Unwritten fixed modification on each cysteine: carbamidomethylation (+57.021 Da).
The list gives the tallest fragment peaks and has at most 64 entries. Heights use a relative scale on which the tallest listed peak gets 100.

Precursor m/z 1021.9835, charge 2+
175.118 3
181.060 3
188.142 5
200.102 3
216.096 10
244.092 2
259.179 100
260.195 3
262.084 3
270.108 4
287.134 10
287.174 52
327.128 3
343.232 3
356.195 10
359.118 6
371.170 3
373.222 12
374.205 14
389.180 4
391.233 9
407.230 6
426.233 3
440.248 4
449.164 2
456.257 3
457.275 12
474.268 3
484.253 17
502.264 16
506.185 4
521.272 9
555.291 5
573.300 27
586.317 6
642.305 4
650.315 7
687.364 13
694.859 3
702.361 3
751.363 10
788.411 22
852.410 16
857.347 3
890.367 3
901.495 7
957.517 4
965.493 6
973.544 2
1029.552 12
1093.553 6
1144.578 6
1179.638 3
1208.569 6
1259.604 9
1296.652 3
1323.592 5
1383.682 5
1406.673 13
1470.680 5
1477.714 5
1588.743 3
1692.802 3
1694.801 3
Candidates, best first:
  (+26)-LFSQAFDDGAITTENM(ox)LK (fairly high)
Calculated monoisotopic mass: 2041.9667 Da
Explained intensity: 84%
Bond coverage: 14 of 17
Protein's organism: Flavobacterium johnsoniae
Neutral mass: 2041.952 Da
Order taken from the database: L1-F2, G9-A10, L17-K18
Peak labels:
175.118 3 n/a
181.060 3 n/a
188.142 5 n/a
200.102 3 internal QA
216.096 10 internal SQ
244.092 2 internal EN
259.179 100 a2
260.195 3 y2
262.084 3 internal NM(ox)
270.108 4 n/a
287.134 10 internal SQA
287.174 52 b2
327.128 3 n/a
343.232 3 y3-CH4SO
356.195 10 b3-H2O
359.118 6 internal DDGA
371.170 3 n/a
373.222 12 n/a
374.205 14 b3
389.180 4 n/a
391.233 9 n/a
407.230 6 y3
426.233 3 n/a
440.248 4 n/a
449.164 2 internal AFDD
456.257 3 n/a
457.275 12 y4-CH4SO
474.268 3 a4
484.253 17 b4-H2O
502.264 16 b4
506.185 4 n/a
521.272 9 y4
555.291 5 b5-H2O
573.300 27 b5
586.317 6 y5-CH4SO
642.305 4 n/a
650.315 7 y5
687.364 13 y6-CH4SO
694.859 3 n/a
702.361 3 b6-H2O
751.363 10 y6
788.411 22 y7-CH4SO
852.410 16 y7
857.347 3 n/a
890.367 3 n/a
901.495 7 y8-CH4SO
957.517 4 n/a
965.493 6 y8
973.544 2 n/a
1029.552 12 y10-CH4SO
1093.553 6 y10
1144.578 6 y11-CH4SO
1179.638 3 n/a
1208.569 6 y11
1259.604 9 y12-CH4SO
1296.652 3 n/a
1323.592 5 y12
1383.682 5 n/a
1406.673 13 y13-CH4SO
1470.680 5 y13
1477.714 5 y14-CH4SO
1588.743 3 n/a
1692.802 3 y16-CH4SO
1694.801 3 n/a

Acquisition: Organism(s): Flavobacterium johnsoniae UW101. Experimental condition: strain: UW101; material: soluble fraction; extract: SDS-PAGE gel bands, trypsin digest. Protein cleavage by trypsin. Source instrument: Orbitrap Fusion Lumos.